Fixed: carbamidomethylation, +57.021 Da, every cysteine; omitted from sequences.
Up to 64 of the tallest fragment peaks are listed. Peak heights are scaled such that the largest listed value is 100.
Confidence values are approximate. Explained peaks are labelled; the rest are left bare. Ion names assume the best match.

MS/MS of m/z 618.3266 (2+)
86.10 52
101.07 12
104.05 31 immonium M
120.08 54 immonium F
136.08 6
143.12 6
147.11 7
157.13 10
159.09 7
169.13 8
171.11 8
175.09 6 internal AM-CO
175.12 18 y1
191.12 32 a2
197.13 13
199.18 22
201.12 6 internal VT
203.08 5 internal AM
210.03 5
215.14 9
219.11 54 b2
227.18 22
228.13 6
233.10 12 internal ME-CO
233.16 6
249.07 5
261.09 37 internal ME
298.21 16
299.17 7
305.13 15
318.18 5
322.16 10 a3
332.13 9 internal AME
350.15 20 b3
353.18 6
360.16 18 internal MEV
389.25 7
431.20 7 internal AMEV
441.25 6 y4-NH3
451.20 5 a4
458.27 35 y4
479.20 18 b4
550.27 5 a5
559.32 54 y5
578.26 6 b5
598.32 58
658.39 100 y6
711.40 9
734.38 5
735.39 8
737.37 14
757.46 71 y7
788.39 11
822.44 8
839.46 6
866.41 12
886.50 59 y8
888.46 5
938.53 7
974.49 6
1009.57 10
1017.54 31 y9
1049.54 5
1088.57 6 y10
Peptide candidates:
* FAMEVVTPSVR (high, 99%)
Mods: none
Elemental formula: C55H90N14O16S
Precursor error: +0.5 ppm
Intensity explained: 63%
Bonds covered: 8 of 10
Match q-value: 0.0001
From protein: Slr0634 protein (slr0634, Q55711)
Species: Synechocystis sp.
Precursor neutral mass: 1234.639 Da

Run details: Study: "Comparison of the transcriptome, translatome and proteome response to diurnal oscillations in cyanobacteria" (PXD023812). The biological source of the sample is Synechocystis sp. PCC 6803 substr. GT-I. Sample conditions: strain: PCC 6803 substrain GT-I; material: cells; medium: BG-11; setting: turbidostat photobioreactor, artificial day-night light regime, 7% CO2. Digestion was done with trypsin. Acquisition: HCD on Q Exactive HF.